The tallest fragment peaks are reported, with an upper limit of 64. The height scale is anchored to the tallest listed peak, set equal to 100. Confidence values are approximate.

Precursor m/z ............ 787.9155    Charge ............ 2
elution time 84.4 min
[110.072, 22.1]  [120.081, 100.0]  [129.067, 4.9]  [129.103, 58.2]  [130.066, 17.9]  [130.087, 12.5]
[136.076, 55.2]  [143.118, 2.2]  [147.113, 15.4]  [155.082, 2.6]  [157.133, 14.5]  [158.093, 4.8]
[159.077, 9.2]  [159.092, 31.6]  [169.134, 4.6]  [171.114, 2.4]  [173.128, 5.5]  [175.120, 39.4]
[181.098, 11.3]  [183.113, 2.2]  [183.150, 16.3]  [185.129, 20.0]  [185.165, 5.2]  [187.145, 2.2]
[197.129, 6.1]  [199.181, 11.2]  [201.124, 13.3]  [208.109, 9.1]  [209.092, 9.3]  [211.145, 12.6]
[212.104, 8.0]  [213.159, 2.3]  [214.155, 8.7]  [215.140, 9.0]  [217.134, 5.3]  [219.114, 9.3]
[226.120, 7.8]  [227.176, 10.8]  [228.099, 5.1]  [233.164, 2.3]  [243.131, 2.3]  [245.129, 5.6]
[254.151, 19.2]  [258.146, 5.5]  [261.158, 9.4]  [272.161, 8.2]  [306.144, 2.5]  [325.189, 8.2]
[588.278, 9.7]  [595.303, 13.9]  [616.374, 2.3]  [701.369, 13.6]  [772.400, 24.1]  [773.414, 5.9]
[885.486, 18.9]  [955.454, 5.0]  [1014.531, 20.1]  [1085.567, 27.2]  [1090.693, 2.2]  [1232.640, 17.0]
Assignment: LASAFAELALSYYR (0.99)
Molecular formula: C74H111N17O21
Explained intensity: 55%
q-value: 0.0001
Precursor neutral mass: 1573.816 Da
Marked peaks: imm F (120.081), imm Y (136.076), a2 (157.133), y1-NH3 (158.093), int(AS) (159.077), int(LS-CO) (173.128), y1 (175.120), int(LS-H2O) (183.113), b2 (185.129), int(LS) (201.124), int(AF) (219.114), b3-H2O (254.151), b3 (272.161), int(SAF) (306.144), b4-H2O (325.189), y4 (588.278), y5 (701.369), y6 (772.400), y7 (885.486), y8 (1014.531), y9 (1085.567), y10 (1232.640)

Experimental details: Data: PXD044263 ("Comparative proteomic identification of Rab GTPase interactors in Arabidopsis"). The biological material was derived from Arabidopsis thaliana. Recorded for this sample: strain: Col-0; material: roots; treatment: naphthyl acetic acid; dose: 5 µM; time: 3 days after treatment (17 days growth); medium: 0.3x Murashige and Skoog, 1% sucrose, liquid; extract: anti-GFP co-immunoprecipitation of crosslinked microsomes. The peptides come from proteins digested with trypsin. What were the spectra measured on? Q Exactive.